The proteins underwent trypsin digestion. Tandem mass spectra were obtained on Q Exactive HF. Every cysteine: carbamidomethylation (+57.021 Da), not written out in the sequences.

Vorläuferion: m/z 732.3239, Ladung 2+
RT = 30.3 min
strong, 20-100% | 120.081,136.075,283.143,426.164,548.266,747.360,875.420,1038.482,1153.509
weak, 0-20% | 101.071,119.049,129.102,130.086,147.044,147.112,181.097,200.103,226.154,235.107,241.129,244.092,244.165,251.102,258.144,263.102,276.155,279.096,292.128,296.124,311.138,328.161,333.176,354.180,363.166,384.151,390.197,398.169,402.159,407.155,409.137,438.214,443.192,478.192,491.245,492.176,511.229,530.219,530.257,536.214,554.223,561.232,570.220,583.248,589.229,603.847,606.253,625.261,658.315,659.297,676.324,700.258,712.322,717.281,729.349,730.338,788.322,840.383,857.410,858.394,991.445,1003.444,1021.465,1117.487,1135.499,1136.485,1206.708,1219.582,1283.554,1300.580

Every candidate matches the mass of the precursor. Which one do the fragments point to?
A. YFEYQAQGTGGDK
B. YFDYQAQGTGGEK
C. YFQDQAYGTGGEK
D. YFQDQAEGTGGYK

B, which is YFDYQAQGTGGEK.

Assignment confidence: very high
Peaks accounted for: imm Y 136.075 | a_2 283.143 | y_8 747.360 | y_11 1153.509 | b_3 426.164 | y_6 548.266 | imm F 120.081 | y_10 1038.482 | y_9 875.420 | b_2 311.138 | y_9-NH3 858.394 | y_7-NH3 659.297 | y_7 676.324 | y_4 390.197 | DY-CO internal 251.102 | y_5 491.245 | y_11-NH3 1136.485 | YQ internal 292.128 | y_12 1300.580 | y_9-H2O 857.410 | DYQ internal 407.155 | FD internal 263.102 | y_1 147.112 | a_4 561.232 | DY internal 279.096 | y_7-H2O 658.315 | y_1-H2O 129.102 | imm Q 101.071 | y_11-H2O 1135.499 | DYQA internal 478.192 | y_3 333.176 | y_6-H2O 530.257 | y_1-NH3 130.086 | FDYQ internal 554.223 | b_4 589.229 | y_10-NH3 1021.465 | y_8-NH3 730.338 | y_8-H2O 729.349 | y_2 276.155 | b_6 788.322 | y_10-NH3^2 511.229 | QAQ internal 328.161 | FD-CO internal 235.107 | y_12-NH3 1283.554 | y_9^2 438.214 | QA internal 200.103 | b_5 717.281 | a_3 398.169 | GGE internal 244.092 | YQA internal 363.166 | y_2-H2O 258.144 | b_5-NH3 700.258